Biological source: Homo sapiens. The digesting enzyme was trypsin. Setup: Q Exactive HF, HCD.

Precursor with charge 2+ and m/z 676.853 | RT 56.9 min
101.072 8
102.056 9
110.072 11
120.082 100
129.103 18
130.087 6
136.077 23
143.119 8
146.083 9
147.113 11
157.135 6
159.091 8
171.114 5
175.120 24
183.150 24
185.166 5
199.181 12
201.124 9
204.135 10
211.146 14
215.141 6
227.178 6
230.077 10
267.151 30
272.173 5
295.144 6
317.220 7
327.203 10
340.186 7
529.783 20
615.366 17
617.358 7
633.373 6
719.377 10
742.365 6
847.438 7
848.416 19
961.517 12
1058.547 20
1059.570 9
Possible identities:
- FFPLESWQ[+0.9840]IGK	95%
Modifications: deamidation on Q8
Calculated mass: 1351.6812 Da
Bond coverage: 7 of 10
Protein match: D-dopachrome decarboxylase (DDT, P30046)
Location: 100-110
Protein's organism: Homo sapiens
Peak assignments:
- immonium F, 120.082
- a2, 267.151
- int. PL-CO, 183.150
- y9, 1058.547
- y9++, 529.783
- y7, 848.416
- y1-H2O, 129.103
- int. PL, 211.146
- y8, 961.517
- y1, 147.113
- y6, 719.377
- y2, 204.135
- immonium E, 102.056
- int. IG-CO, 143.119
- immonium W, 159.091
- int. PLE, 340.186
- y3, 317.220
- b2, 295.144
- y1-NH3, 130.087
- int. IG, 171.114